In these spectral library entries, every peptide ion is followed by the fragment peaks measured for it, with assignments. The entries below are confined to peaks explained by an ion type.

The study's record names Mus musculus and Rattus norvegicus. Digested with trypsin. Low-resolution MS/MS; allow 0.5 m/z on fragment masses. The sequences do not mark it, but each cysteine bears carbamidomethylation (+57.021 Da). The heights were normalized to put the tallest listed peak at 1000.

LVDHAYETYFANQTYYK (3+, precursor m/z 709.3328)
473.18(391) = y3
517.95(340) = y8²⁺
546.66(254) = b9²⁺
574.29(291) = y4
599.28(260) = y9²⁺
611.46(338) = b10-H2O²⁺
646.80(342) = b11-H2O²⁺
656.07(446) = b11²⁺
777.21(446) = b13²⁺
799.42(255) = y6-NH3
816.43(1000) = y6
817.46(413) = y6+i
827.56(536) = b14²⁺
828.35(862) = b7
870.51(297) = y7-NH3
887.45(810) = y7
888.42(311) = y7+i
900.32(609) = y14²⁺
909.19(367) = b15²⁺
929.48(568) = b8
990.84(469) = b16²⁺
1034.53(454) = y8
1092.65(428) = b9
Estimated probability: 0.99

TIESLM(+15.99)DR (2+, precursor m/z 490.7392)
175.14(19) = y1
187.06(292) = a2
215.04(193) = b2
290.11(31) = y2
344.17(49) = b3
383.77(24) = y6²⁺
437.17(87) = y3
440.22(31) = y7²⁺
550.28(49) = y4
637.27(278) = y5
748.32(64) = y6-H2O
766.35(1000) = y6
767.45(16) = y6+i
Estimated probability: 0.99